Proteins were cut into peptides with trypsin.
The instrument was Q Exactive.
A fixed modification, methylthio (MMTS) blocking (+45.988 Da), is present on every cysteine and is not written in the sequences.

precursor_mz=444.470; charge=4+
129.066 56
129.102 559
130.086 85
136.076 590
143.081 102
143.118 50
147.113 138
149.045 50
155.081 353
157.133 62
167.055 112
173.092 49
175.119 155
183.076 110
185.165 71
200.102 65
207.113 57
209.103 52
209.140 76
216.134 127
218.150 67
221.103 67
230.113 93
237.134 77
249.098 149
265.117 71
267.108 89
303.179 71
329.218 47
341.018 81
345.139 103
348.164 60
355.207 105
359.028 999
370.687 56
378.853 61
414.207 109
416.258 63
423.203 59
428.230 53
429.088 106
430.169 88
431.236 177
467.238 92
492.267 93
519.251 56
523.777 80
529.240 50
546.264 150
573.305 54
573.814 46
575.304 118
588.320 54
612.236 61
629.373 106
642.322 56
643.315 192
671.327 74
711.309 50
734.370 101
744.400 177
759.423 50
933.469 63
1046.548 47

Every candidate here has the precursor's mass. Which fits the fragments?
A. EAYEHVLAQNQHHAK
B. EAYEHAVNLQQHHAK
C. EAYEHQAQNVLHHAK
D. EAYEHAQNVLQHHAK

Chosen: A (EAYEHVLAQNQHHAK).

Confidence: almost certain
Identified fragments: 136.076 Y immonium; 129.102 y1-H2O; 147.113 y1; 183.076 b2-H2O; 355.207 y3; 734.370 y6; 492.267 y4; 467.238 y8^2; 430.169 internal YEH; 130.086 y1-NH3; 523.777 y9^2; 218.150 y2; 933.469 y8; 612.236 b5-H2O; 423.203 y7-NH3^2; 428.230 y11^3; 711.309 b6-H2O; 529.240 internal YEHV; 173.092 a2; 1046.548 y9